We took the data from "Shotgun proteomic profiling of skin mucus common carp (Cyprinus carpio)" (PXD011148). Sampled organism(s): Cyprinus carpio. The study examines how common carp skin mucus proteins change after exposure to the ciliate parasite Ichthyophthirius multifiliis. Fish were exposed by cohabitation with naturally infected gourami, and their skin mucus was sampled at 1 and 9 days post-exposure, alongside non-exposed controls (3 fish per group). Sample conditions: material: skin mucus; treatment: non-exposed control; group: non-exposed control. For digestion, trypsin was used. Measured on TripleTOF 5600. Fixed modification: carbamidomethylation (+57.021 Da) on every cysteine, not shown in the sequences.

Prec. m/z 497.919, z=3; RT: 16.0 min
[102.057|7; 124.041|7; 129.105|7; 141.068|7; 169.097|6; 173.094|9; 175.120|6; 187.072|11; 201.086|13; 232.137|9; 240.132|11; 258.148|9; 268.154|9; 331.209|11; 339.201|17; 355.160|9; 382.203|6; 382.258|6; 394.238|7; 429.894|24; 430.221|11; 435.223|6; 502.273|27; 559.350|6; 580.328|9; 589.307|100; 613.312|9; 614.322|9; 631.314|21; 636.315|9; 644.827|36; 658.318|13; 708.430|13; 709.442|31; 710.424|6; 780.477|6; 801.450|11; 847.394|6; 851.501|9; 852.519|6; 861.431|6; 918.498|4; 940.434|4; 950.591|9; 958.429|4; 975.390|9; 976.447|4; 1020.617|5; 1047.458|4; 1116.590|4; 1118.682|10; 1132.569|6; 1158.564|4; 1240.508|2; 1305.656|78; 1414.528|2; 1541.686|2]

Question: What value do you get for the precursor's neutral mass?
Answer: The neutral mass is 1490.735 Da, from (m/z − 1.00728) × 3.

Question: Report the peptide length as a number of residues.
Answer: Peptide length = 14 residues.

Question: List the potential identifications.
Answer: GEQGYRGLEGNVGR (confidence 90%)

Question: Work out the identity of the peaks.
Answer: y1 175.120, b2 187.072, y2 232.137, y3 331.209, y5 502.273, y11++ 589.307, y6-H2O 613.312, y6 631.314, y12-NH3++ 644.827, b8 861.431, y12 1305.656

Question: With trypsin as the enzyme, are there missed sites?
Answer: 1, namely after R6.

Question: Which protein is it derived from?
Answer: Collagen alpha-2(I) chain-like isoform X1 (LOC109063376, A0A9Q9XHP7), residues 648 to 661 (shared; other genes: 18).

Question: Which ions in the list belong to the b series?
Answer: b2 and b8.

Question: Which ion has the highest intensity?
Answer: mz=589.307; ion=y11++; description=the last 11 residues (GYRGLEGNVGR), charge 2+